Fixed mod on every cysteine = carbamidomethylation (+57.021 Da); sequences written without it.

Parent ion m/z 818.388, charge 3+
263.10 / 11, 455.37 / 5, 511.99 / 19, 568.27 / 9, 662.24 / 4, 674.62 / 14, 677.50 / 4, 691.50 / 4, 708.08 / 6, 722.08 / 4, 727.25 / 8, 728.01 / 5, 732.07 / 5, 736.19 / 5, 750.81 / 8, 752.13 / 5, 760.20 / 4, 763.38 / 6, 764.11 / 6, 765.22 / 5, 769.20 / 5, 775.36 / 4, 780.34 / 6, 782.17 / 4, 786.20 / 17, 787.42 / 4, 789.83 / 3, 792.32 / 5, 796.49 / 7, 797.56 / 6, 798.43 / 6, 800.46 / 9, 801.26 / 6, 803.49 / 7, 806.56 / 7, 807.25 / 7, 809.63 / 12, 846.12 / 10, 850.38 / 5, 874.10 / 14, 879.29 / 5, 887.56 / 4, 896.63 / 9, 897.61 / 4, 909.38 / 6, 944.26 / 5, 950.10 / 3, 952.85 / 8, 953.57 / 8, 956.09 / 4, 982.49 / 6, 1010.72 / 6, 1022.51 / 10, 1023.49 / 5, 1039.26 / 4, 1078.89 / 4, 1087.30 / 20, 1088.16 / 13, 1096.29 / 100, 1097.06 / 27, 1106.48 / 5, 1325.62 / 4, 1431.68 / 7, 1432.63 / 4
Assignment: N(+0.98)RAPQPDELPEVDN(+0.98)LTLDGNPF
Confidence: 0.75
Competing matches: NRAPQ(+0.98)PDELPEVDN(+0.98)LTLDGNPF (prob. 0.20)
Positional isomers that this scan does not fully resolve.
Protein match: Monocyte differentiation antigen CD14 (CD14, P08571)
Protein's organism: Homo sapiens
Ions assigned under the best match:
263.10 / 11 y2+, 455.37 / 5 b8++, 511.99 / 19 b9++, 568.27 / 9 b5+, 662.24 / 4 y6+, 674.62 / 14 b12++, 677.50 / 4 unknown, 691.50 / 4 unknown, 708.08 / 6 unknown, 722.08 / 4 unknown, 727.25 / 8 unknown, 728.01 / 5 unknown, 732.07 / 5 b13++, 736.19 / 5 unknown, 750.81 / 8 unknown, 752.13 / 5 unknown, 760.20 / 4 unknown, 763.38 / 6 unknown, 764.11 / 6 unknown, 765.22 / 5 unknown, 769.20 / 5 unknown, 775.36 / 4 unknown, 780.34 / 6 b7+, 782.17 / 4 unknown, 786.20 / 17 unknown, 787.42 / 4 unknown, 789.83 / 3 unknown, 792.32 / 5 unknown, 796.49 / 7 unknown, 797.56 / 6 unknown, 798.43 / 6 unknown, 800.46 / 9 unknown, 801.26 / 6 unknown, 803.49 / 7 unknown, 806.56 / 7 unknown, 807.25 / 7 unknown, 809.63 / 12 unknown, 846.12 / 10 b15++, 850.38 / 5 unknown, 874.10 / 14 unknown, 879.29 / 5 unknown, 887.56 / 4 unknown, 896.63 / 9 b16++, 897.61 / 4 unknown, 909.38 / 6 b8+, 944.26 / 5 unknown, 950.10 / 3 unknown, 952.85 / 8 b17++, 953.57 / 8 unknown, 956.09 / 4 unknown, 982.49 / 6 unknown, 1010.72 / 6 b18++, 1022.51 / 10 b9+, 1023.49 / 5 b9+ isotope, 1039.26 / 4 b19++, 1078.89 / 4 unknown, 1087.30 / 20 b20-H2O++, 1088.16 / 13 unknown, 1096.29 / 100 b20++, 1097.06 / 27 unknown, 1106.48 / 5 y10+, 1325.62 / 4 unknown, 1431.68 / 7 y13+, 1432.63 / 4 y13+ isotope

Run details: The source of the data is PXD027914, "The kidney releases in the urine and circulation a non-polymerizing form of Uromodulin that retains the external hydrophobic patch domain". Source organism: Homo sapiens. The sample: method: Orbitrap Fusion Lumos, chymotrypsin digest, CID. Digestion protease: chymotrypsin. Method used for fragmentation: CID. Fragment m/z values are accurate only to about 0.5.